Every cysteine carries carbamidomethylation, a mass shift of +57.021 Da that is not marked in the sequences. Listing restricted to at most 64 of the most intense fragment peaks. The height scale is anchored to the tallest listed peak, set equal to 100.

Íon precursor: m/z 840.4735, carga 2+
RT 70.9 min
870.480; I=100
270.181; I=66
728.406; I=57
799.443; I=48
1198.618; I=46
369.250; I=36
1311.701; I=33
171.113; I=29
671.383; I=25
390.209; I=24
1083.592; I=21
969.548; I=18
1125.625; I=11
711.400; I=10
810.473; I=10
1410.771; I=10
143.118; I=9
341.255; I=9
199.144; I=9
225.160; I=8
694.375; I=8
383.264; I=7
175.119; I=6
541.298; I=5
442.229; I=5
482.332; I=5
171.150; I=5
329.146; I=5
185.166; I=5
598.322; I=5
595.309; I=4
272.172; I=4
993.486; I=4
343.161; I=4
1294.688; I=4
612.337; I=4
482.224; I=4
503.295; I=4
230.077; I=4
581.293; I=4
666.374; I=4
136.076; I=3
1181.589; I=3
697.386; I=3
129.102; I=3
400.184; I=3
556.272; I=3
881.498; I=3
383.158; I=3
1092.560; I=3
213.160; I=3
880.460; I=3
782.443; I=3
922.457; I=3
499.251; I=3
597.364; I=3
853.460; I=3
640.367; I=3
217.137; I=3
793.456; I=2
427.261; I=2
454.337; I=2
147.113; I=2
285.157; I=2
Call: AVVVIDNVAAGPAIGGTR
Certainty: almost certain, 99%
Also possible: none
Mods: none
Elemental formula: C73H126N22O23
Monoisotopic mass: 1678.9366 Da
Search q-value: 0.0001
Protein match: Glutamate dehydrogenase (EHO51_11165, A0A3G8M5K5)
Protein positions: 33-50
Neutral mass: 1678.932 Da
Assignments: a2 143.118, b2 171.113, int VV-CO 171.150, y1 175.119, int VI-CO 185.166, int VV 199.144, int VI 213.160, int DN 230.077, b3 270.181, int NVA 285.157, int DNV 329.146, a4 341.255, int IDN 343.161, b4 369.250, y4 390.209, int DNVA 400.184, int VIDN 442.229, a5 454.337, b5 482.332, y5 503.295, b6 597.364, y7 671.383, b7-NH3 694.375, b7 711.400, y8 728.406, y9 799.443, b8 810.473, y10-NH3 853.460, y10 870.480, y11 969.548, y12 1083.592, y13-NH3 1181.589, y13 1198.618, y14 1311.701, y15 1410.771

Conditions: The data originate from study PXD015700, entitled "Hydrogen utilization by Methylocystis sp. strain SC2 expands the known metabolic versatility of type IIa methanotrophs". The sample analysed here came from Methylocystis hydrogenophila. Proteolysis was carried out with trypsin. Acquisition was done on Q Exactive.